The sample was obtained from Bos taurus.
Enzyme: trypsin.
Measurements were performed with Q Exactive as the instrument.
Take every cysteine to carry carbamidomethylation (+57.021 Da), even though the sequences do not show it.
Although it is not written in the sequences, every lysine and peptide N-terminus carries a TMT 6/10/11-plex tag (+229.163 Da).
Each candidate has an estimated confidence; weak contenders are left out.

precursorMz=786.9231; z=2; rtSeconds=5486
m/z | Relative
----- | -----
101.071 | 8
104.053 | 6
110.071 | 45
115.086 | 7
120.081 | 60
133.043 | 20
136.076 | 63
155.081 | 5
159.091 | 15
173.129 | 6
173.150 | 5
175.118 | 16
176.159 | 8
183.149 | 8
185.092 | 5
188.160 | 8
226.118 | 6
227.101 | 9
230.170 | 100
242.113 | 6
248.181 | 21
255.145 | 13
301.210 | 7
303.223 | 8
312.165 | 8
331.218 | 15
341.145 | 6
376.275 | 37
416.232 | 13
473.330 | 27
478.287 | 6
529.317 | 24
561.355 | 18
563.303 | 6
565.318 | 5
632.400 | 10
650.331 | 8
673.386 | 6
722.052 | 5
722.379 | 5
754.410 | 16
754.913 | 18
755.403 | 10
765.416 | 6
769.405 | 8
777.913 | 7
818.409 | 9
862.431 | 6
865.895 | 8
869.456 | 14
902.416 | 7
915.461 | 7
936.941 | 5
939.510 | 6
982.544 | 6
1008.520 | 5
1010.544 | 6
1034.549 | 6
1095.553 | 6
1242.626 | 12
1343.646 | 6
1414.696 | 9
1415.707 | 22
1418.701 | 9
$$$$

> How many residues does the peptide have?
Residue count: 13.

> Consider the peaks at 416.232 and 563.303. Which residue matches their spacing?
Observed difference: 147.071. Matching residue: phenylalanine (F). Residue mass: 147.068.

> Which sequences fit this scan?
- TFSFGLGAFSGPR 0.99

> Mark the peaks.
120.081 imm(F); 175.118 y1; 230.170 cleaved tag; 242.113 int. SGP; 255.145 y2-17; 303.223 a1; 312.165 y3-17; 331.218 b1; 416.232 y4; 478.287 b2; 563.303 y5; 565.318 b3; 769.405 b5; 777.913 p-18(2+); 939.510 b7; 1008.520 y10; 1010.544 b8; 1095.553 y11; 1242.626 y12

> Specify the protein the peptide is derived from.
Amine oxidase [copper-containing] 3 (AOC3, Q9TTK6), residues 336 to 348 (shared; other genes: 3).

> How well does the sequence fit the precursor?
The m/z calculates to 786.9222, so the error is +1.1 ppm.